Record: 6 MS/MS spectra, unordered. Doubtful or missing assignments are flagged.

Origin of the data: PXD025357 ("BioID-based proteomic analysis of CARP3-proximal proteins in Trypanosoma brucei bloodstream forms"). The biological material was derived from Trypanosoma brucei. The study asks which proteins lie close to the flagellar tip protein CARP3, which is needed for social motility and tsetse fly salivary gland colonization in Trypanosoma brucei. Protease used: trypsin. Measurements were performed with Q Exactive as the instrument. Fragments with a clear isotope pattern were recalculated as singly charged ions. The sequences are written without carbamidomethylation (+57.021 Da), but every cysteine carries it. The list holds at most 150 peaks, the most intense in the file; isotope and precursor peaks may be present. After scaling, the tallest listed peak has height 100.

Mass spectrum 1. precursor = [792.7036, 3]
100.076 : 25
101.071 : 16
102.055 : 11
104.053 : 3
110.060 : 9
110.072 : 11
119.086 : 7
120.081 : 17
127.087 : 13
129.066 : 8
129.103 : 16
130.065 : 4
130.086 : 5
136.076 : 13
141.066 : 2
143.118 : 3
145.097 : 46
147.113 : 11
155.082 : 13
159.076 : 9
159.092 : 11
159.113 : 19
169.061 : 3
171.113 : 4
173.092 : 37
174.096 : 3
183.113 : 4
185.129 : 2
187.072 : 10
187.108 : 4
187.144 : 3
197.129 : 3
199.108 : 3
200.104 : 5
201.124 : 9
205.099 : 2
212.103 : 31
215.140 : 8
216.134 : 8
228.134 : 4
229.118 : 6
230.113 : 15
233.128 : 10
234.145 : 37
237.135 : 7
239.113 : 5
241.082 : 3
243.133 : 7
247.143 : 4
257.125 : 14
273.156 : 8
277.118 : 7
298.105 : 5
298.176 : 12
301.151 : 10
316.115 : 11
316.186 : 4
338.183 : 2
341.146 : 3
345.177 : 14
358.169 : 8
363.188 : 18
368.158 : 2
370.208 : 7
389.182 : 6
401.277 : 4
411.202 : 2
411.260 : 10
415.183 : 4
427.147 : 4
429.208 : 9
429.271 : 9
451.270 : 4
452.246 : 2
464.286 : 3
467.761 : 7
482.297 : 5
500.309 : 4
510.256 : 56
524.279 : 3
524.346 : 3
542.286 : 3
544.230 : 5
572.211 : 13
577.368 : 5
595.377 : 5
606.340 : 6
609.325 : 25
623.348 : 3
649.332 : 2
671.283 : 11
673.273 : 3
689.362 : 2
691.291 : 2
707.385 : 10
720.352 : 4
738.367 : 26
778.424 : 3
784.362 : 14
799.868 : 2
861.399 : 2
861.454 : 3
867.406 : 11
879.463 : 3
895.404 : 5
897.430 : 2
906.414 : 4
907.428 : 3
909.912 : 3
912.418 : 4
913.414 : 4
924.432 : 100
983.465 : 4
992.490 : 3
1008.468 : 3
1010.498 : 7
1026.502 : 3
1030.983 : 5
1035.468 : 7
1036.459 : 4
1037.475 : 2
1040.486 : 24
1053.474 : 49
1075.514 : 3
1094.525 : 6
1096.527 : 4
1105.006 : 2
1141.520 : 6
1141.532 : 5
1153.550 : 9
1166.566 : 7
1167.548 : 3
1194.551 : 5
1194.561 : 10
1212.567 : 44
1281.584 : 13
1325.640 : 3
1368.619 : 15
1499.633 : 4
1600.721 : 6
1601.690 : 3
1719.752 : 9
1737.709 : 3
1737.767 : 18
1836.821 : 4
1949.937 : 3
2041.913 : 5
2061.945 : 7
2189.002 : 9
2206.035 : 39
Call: no confident match

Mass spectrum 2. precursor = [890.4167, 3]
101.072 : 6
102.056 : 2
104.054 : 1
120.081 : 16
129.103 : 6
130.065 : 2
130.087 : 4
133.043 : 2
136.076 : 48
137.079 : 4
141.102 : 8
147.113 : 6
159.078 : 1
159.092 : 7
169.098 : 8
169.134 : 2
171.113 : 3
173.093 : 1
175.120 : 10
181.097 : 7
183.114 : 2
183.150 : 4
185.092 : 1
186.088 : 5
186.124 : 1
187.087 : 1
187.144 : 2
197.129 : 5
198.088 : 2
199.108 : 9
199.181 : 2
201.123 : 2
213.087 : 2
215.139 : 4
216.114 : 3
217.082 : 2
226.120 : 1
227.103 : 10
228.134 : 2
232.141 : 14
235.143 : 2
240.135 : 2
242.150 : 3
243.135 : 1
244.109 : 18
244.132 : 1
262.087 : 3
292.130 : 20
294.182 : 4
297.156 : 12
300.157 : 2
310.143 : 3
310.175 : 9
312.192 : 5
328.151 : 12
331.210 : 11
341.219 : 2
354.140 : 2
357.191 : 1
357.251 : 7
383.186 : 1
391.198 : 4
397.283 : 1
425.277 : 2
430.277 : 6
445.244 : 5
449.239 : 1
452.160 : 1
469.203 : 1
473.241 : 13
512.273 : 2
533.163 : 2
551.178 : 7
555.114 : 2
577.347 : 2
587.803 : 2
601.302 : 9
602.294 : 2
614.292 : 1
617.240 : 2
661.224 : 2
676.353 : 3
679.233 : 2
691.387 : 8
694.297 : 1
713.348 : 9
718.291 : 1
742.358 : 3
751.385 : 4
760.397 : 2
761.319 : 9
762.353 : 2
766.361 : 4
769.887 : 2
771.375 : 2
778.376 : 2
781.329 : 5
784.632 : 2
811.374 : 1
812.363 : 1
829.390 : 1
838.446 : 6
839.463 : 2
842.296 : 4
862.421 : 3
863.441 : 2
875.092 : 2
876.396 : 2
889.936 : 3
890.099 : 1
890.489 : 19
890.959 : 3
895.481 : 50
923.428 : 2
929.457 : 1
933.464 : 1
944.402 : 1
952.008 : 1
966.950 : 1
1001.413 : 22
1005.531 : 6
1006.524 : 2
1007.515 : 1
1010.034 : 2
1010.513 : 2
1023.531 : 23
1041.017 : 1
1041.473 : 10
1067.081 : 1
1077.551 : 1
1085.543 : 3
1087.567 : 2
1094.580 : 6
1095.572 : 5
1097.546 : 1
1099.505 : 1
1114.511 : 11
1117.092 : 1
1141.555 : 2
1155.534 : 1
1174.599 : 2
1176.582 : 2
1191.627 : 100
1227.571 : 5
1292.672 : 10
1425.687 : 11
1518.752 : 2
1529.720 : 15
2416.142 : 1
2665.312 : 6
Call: QVVYQCTSSDPETPAE[Dehydrated]GFNFVVGR, 0.35
Annotated peaks: 101.072: a1; 102.056: Imm-E; 120.081: Imm-F; 133.043: Imm-C(cam); 136.076: Imm-Y; 137.079: Imm-Y iso1; 175.120: y1; 228.134: b2; 232.141: y2; 310.143: PET-H2O internal; 310.175: b3-NH3; 328.151: PET internal; 331.210: y3; 391.198: VYQ internal; 430.277: y4; 452.160: YQC internal; 473.241: b4-NH3; 577.347: y5; 587.803: y11²⁺; 601.302: b5-NH3; 691.387: y6; 742.358: y14-H2O²⁺; 751.385: y14²⁺; 761.319: b6-NH3; 838.446: y7; 895.481: y8; 1077.551: y10; 1174.599: y11

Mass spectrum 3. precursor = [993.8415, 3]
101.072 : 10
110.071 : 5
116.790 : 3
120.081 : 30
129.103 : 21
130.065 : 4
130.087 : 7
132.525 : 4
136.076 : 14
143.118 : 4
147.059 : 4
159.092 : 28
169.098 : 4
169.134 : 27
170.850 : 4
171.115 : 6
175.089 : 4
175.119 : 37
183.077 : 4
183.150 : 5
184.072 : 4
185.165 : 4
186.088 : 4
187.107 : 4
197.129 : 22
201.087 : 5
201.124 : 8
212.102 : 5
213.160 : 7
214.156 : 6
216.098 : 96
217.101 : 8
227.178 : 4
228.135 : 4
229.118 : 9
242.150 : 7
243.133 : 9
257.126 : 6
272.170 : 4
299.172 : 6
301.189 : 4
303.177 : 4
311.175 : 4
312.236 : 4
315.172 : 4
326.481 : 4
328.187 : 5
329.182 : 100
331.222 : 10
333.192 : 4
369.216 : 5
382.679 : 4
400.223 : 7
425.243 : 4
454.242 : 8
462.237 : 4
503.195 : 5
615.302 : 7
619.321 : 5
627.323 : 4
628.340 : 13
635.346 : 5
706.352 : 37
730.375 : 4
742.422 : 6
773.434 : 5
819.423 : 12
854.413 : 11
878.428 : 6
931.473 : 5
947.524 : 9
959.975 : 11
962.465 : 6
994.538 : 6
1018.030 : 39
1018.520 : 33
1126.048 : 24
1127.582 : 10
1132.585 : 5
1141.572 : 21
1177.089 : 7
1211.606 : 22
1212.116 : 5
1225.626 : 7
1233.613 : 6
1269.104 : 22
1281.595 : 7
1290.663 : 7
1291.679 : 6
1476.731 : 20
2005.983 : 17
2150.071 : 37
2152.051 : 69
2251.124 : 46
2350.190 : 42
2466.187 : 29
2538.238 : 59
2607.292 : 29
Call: TNLIAGGAMN[Deamidated]GQLFLWDLDKISGSAAGTR at M+1, 0.90
Modifications: deamidation on N10 | Organism: Trypanosoma brucei
Annotated peaks: 101.072: Imm-Q; 120.081: Imm-F; 159.092: Imm-W; 175.119: y1; 186.088: GQ internal; 201.124: IS internal; 214.156: QL-CO internal; 216.098: b2; 217.101: b2 iso1; 228.135: NL internal; 229.118: DL internal; 242.150: QL internal; 257.126: AGGA internal; 299.172: GQL internal; 301.189: a3; 311.175: b3-H2O; 315.172: y3-H2O; 329.182: b3; 333.192: y3; 425.243: b4-NH3; 619.321: y7; 706.352: y8; 730.375: y14-NH3²⁺; 819.423: y9; 947.524: y10; 1018.030: y19²⁺; 1233.613: y24²⁺; 1269.104: y25²⁺; 1290.663: y13; 1476.731: y14; 2150.071: y20; 2466.187: y24

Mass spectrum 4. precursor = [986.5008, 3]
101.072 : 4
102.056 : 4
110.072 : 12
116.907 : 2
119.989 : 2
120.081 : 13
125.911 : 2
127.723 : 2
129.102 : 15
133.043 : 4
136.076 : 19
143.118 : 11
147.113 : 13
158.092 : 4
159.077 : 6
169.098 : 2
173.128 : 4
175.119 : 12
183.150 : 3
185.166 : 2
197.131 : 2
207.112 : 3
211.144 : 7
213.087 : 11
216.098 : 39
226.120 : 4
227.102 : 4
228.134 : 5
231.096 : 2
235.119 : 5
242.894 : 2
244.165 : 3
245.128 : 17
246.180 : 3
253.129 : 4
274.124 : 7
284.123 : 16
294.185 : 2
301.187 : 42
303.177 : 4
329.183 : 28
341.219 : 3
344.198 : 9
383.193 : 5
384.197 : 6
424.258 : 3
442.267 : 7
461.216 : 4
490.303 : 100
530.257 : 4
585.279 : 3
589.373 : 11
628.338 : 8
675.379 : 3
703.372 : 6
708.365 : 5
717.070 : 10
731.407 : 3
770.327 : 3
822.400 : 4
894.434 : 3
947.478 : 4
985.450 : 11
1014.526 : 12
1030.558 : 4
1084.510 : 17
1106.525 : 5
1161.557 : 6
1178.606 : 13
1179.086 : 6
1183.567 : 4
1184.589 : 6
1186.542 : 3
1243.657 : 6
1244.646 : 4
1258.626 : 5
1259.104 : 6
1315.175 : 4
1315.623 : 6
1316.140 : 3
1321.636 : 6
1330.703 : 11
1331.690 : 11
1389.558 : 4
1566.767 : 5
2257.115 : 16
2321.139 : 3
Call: TGGILCVNN[Deamidated]AGSVFHVSPNDNTIVPFVK, 0.65; TGGILCVN[Deamidated]NAGSVFHVSPNDNTIVPFVK, 0.30
Organism: Trypanosoma brucei
Annotated peaks for the leading candidate: 110.072: Imm-H; 120.081: Imm-F; 129.102: y1-H2O; 133.043: Imm-C(cam); 147.113: y1; 159.077: b2; 197.131: y3²⁺; 216.098: b3; 228.134: GGI internal; 245.128: PF internal; 246.180: y2; 274.124: LC internal; 301.187: a4; 329.183: b4; 341.219: GGIL internal; 344.198: VPF internal; 424.258: b5-H2O; 442.267: b5; 490.303: y4; 589.373: y5; 1014.526: y19²⁺; 1178.606: y22²⁺; 1243.657: y11; 1258.626: y23²⁺; 1315.175: y24²⁺; 1330.703: y12; 2257.115: y21

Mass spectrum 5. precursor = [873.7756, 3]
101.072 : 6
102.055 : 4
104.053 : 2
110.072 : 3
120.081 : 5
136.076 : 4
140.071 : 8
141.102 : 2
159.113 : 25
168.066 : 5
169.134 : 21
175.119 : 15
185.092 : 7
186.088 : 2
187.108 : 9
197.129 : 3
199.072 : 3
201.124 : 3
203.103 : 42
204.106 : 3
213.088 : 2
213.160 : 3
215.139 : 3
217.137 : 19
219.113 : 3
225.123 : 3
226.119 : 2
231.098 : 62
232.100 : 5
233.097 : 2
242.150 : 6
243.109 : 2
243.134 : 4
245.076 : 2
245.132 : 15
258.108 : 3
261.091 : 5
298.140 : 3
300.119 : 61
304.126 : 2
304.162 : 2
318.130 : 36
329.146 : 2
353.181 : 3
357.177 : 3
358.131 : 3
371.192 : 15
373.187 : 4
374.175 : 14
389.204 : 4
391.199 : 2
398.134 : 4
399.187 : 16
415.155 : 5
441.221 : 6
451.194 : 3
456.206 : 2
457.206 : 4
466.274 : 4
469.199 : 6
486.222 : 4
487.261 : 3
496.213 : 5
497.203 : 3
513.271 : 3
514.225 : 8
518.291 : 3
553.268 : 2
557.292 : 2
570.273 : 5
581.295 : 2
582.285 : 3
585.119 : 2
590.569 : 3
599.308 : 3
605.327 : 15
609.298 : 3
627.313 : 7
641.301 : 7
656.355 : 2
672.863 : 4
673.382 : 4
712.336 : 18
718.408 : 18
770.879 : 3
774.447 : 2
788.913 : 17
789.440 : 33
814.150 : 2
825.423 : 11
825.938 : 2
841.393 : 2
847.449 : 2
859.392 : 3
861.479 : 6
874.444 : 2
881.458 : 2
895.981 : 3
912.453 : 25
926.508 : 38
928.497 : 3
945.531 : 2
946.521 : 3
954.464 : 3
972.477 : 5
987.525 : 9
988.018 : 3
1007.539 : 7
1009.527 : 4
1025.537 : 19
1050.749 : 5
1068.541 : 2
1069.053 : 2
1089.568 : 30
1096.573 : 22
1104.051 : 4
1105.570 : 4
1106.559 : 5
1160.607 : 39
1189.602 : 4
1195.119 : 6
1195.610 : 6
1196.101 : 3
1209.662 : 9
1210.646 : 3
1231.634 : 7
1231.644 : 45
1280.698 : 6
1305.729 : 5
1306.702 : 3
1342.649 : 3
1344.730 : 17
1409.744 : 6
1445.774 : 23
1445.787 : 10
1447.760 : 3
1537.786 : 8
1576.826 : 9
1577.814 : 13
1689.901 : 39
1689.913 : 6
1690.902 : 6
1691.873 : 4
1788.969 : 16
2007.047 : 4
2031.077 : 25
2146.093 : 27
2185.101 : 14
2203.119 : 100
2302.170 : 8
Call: TESVGN[Deamidated]GGQVLMTLAAYHALSTLER, 0.95
Modifications: deamidation on N6 | Organism: Trypanosoma brucei
Annotated peaks: 101.072: Imm-Q; 102.055: Imm-E; 104.053: Imm-M; 110.072: Imm-H; 136.076: Imm-Y; 159.113: SV-CO internal; 175.119: y1; 186.088: GQ internal; 187.108: SV internal; 197.129: TL-H2O internal; 201.124: LS internal; 203.103: a2; 204.106: a2 iso1; 213.088: b2-H2O; 213.160: VL internal; 215.139: TL internal; 217.137: LM-CO internal; 225.123: LE-H2O internal; 231.098: b2; 232.100: b2 iso1; 233.097: MT internal; 243.109: GGQ internal; 243.134: LE internal; 245.132: LM internal; 300.119: b3-H2O; 304.162: y2; 318.130: b3; 329.146: VGN[Deamidated]G internal; 399.187: b4-H2O; 456.206: b5-H2O; 518.291: y4; 605.327: y5; 672.863: y12²⁺; 718.408: y6; 788.913: y14²⁺; 789.440: y7; 926.508: y8; 987.525: y18²⁺; 988.018: y18²⁺ iso1; 1089.568: y9; 1160.607: y10; 1195.119: y23²⁺; 1195.610: y23²⁺ iso1; 1231.644: y11; 1344.730: y12; 1445.774: y13; 1576.826: y14; 1689.901: y15; 1690.902: y15 iso1; 1788.969: y16; 2031.077: y19; 2146.093: y20; 2203.119: y21; 2302.170: y22

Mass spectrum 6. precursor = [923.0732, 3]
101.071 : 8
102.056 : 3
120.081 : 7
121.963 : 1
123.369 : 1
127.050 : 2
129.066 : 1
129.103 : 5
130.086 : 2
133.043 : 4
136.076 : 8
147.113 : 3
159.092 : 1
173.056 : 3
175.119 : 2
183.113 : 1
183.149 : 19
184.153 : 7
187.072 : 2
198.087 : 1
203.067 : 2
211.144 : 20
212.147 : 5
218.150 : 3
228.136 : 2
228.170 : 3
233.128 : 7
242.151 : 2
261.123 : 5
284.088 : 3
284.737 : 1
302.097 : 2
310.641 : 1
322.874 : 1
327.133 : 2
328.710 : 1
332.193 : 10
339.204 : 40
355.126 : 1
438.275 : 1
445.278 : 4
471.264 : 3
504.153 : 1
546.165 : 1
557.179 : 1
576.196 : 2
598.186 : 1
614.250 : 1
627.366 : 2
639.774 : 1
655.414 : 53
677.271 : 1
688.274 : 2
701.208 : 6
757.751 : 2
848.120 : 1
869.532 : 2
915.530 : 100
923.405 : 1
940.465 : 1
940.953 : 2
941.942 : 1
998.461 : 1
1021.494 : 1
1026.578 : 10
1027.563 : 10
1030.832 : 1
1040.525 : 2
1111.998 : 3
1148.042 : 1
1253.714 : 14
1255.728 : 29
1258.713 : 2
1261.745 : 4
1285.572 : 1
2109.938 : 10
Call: GDEGDAIDDGEECIPLQPYPLLNAK + a calcium ion in place of two protons (+37.947 Da) (site open), 0.90
Organism: Trypanosoma brucei
Annotated peaks: 101.071: Imm-Q; 102.056: Imm-E; 129.103: y1-H2O; 130.086: y1-NH3; 133.043: Imm-C(cam); 136.076: Imm-Y; 147.113: y1; 173.056: b2; 183.149: IP-CO internal; 187.072: EG internal; 211.144: IP internal; 212.147: IP internal iso1; 218.150: y2; 228.136: LN internal; 233.128: PY-CO internal; 242.151: LQ internal; 261.123: PY internal; 284.088: b3-H2O; 302.097: b3; 332.193: y3; 339.204: PLQ internal; 445.278: y4; 627.366: y11²⁺; 655.414: y6; 915.530: y8; 1253.714: y11; 2109.938: y18